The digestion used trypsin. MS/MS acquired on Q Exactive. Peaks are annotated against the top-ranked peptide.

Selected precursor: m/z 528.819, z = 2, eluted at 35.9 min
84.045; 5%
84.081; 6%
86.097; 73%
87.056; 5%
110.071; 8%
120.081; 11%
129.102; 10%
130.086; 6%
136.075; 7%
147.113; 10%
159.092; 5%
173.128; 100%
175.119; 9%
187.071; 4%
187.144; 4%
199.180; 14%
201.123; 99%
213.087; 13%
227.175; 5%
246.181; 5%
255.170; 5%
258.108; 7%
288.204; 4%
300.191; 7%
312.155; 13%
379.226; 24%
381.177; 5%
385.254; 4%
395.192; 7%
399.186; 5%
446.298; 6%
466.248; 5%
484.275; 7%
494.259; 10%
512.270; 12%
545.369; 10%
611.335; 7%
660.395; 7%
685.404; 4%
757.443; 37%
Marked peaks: 147.113 is y1+ +K | 246.181 is y2+ +V | 446.298 is y4+ +SL | 545.369 is y5+ +V | 660.395 is y6+ +D | 757.443 is y7+ +P | 379.226 is y7++ | 201.123 is b2+ +SL | 300.191 is b3+ +V | 512.270 is b5+ +PD | 611.335 is b6+ +V | 129.102 is y1-H2O+ | 130.086 is y1-NH3+ | 494.259 is b5-H2O+ | 173.128 is a2+ | 484.275 is a5+ | 213.087 is internal PD | 312.155 is internal VPD | 399.186 is internal PDVS | 84.081 is imm. K-NH3 | 86.097 is imm. L/I
Possible peptides:
- SLVPDVSLVK	99%
Mods: none
Explained intensity: 80%
Bond coverage: 7 of 9
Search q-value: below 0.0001